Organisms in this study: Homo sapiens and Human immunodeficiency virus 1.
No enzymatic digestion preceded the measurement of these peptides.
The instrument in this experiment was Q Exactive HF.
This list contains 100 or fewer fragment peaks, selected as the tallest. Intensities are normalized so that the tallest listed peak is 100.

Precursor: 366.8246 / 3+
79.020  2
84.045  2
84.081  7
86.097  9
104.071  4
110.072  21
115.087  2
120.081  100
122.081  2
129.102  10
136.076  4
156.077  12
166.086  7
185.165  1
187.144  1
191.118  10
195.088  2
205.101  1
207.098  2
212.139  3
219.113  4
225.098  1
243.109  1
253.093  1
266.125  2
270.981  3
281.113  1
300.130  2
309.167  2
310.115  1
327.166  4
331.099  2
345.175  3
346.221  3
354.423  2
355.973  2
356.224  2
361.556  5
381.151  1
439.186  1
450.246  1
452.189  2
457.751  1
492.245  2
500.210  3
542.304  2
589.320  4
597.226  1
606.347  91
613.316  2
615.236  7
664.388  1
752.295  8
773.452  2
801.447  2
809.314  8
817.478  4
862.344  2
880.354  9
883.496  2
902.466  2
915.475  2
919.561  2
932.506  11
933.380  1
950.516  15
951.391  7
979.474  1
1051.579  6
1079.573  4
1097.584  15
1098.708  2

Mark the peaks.
84.045 → imm. E-H2O
110.072 → imm. H
120.081 → imm. F
156.077 → y(1)
191.118 → a(2)
195.088 → int(GH)
219.113 → b(2)
225.098 → y(2)-H2O
243.109 → y(2)
253.093 → int(HD)
266.125 → int(AGH)
300.130 → y(3)
310.115 → int(GHD)
381.151 → int(AGHD)
500.210 → y(5)
597.226 → y(6)-H2O
615.236 → y(6)
752.295 → y(7)
809.314 → y(8)
862.344 → y(9)-H2O
880.354 → y(9)
933.380 → y(10)-H2O
951.391 → y(10)

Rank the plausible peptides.
FAAGHDAEGSH - secure, 99%

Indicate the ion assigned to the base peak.
m/z 120.081: imm. F, the immonium ion of phenylalanine.

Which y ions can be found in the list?
y1, y2, y3, y5, y6, y7, y8, y9 and y10.

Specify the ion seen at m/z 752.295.
Ion: y(7). m/z: 752.295. Corresponds to the last 7 residues (HDAEGSH), charge 1+.

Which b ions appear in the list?
b2.